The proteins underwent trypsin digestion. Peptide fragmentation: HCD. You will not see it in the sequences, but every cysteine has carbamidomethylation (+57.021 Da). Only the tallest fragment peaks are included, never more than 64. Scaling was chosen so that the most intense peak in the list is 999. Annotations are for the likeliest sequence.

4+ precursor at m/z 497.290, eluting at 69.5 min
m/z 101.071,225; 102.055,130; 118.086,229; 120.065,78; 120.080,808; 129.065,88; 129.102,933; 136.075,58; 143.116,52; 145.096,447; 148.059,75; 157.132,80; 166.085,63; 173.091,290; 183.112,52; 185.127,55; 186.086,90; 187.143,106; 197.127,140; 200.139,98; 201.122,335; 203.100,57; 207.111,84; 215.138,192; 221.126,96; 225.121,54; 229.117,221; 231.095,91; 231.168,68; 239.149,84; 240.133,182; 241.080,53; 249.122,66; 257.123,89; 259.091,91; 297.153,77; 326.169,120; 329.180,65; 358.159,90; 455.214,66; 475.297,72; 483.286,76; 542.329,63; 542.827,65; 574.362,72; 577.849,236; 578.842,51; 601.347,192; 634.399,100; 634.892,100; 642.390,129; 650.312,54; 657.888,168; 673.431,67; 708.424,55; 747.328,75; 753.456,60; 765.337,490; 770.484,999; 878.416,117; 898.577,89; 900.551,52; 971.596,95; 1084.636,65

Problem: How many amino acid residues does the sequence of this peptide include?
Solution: Length: 18 residues.

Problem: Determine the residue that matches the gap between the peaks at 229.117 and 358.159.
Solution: The interval measures 129.042 and matches glutamate (E), residue mass 129.043.

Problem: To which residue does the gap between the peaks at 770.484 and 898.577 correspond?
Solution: A gap of 128.093 fits lysine (K), residue mass 128.095.

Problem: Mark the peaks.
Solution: [(475.297, "y4"), (574.362, "y5 +V"), (673.431, "y6 +V"), (770.484, "y7 +P"), (898.577, "y8 +K"), (542.329, "y10²⁺ +GQ"), (577.849, "y11²⁺ +A"), (229.117, "b2 +VE"), (358.159, "b3 +E"), (129.102, "y1-H2O"), (200.139, "y2-H2O"), (753.456, "y7-NH3"), (201.122, "a2"), (257.123, "int. AGQ"), (101.071, "imm Q"), (102.055, "imm E"), (120.080, "imm F"), (542.827, "y10²⁺ iso1")]

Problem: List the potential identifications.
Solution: VEELTFIAGQKPVVTRAK (very high)

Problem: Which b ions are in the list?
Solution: b2 and b3.

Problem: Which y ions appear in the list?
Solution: y4, y5, y6, y7, y8, y10 and y11.

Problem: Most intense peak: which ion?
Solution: The ion y7 accounts for m/z 770.484: the last 7 residues (PVVTRAK), charge 1+.